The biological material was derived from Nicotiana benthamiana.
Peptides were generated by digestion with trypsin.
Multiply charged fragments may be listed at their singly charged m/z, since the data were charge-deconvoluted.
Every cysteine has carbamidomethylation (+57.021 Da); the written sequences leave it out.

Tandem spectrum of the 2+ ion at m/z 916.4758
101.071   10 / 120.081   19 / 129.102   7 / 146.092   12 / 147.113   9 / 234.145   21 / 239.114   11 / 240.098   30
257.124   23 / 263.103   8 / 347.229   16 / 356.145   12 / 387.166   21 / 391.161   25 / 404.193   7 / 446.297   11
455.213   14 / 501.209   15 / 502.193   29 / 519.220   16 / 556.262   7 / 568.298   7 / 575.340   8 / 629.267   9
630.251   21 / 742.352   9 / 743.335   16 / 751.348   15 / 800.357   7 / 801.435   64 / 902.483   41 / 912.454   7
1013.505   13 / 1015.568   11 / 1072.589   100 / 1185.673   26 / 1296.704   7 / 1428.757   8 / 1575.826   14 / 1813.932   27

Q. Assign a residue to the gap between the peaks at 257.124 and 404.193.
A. Spacing 147.069 -> phenylalanine (F), residue mass 147.068.

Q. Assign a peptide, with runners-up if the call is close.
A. QQFDQIGLTPEEVISK, probability 99%

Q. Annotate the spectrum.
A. 101.071 [a1], 120.081 [immonium F], 129.102 [y1-H2O], 147.113 [y1], 234.145 [y2], 239.114 [b2-H2O], 240.098 [b2-NH3], 257.124 [b2], 263.103 [int FD], 347.229 [y3], 356.145 [int PEE], 387.166 [b3-NH3], 391.161 [int QFD], 404.193 [b3], 446.297 [y4], 455.213 [int PEEV], 501.209 [b4-H2O], 502.193 [b4-NH3], 519.220 [b4], 568.298 [int PEEVI], 575.340 [y5], 629.267 [b5-H2O], 630.251 [b5-NH3], 742.352 [b6-H2O], 743.335 [b6-NH3], 800.357 [b7-NH3], 801.435 [y7], 902.483 [y8], 912.454 [b8-H2O], 1013.505 [b9-H2O], 1015.568 [y9], 1072.589 [y10], 1185.673 [y11], 1296.704 [y12-NH3], 1428.757 [y13], 1575.826 [y14]

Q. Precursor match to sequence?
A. The computed m/z is 916.4754; the error is therefore +0.4 ppm.

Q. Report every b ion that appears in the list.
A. b2, b3 and b4.